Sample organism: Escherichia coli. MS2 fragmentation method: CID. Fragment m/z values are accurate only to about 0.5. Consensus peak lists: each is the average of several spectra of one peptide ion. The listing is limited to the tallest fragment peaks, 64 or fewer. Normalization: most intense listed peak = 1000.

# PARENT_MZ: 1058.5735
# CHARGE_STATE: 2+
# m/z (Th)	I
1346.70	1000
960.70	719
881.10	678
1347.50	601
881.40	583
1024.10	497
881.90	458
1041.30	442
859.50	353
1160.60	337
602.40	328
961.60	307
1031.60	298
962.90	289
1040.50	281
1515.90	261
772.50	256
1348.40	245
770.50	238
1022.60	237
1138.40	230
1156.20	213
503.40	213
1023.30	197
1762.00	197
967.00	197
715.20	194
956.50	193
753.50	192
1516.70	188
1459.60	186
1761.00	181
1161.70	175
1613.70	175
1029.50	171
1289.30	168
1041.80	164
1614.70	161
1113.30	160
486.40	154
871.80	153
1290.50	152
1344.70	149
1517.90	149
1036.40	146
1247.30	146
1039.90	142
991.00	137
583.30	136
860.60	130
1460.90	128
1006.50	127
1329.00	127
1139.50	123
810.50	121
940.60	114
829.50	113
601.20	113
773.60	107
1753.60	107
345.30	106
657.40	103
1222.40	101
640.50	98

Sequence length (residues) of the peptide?
Residues: 22.

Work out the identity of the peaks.
y3 +LGR 345.30
y5 +SA 503.40
y6 +V 602.40
y8 +GI 772.50
y9 +S 859.50
y10 +T 960.70
y12 +TV 1160.60
y14 +GE 1346.70
y15 +L 1459.60
y18 +PFG 1761.00
y18++ 881.10
y21++ +IGN 1023.30
b7 657.40
b8 +L 770.50
b10 +GE 956.50
b14 1344.70
b17 +GIV 1613.70
b6-NH3 583.30
b7-NH3 640.50
b8-NH3 753.50
b9-NH3 810.50
b11-NH3 1040.50
y8 13C 773.60
y9 13C 860.60
y10 13C 961.60
y12 13C 1161.70
y14 13C 1347.50
b17 13C 1614.70
y18 13C 1762.00

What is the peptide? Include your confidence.
AIGNPFGLGETVTSGIVSALGR
Est. probability: 99%
Also possible: none

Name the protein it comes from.
Periplasmic serine endoprotease DegP (degP, P0C0V0), residues 192 to 213.

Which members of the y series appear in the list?
y3, y5, y6, y8, y9, y10, y12, y14, y15, y18 and y21.

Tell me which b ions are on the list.
b7, b8, b10, b14 and b17.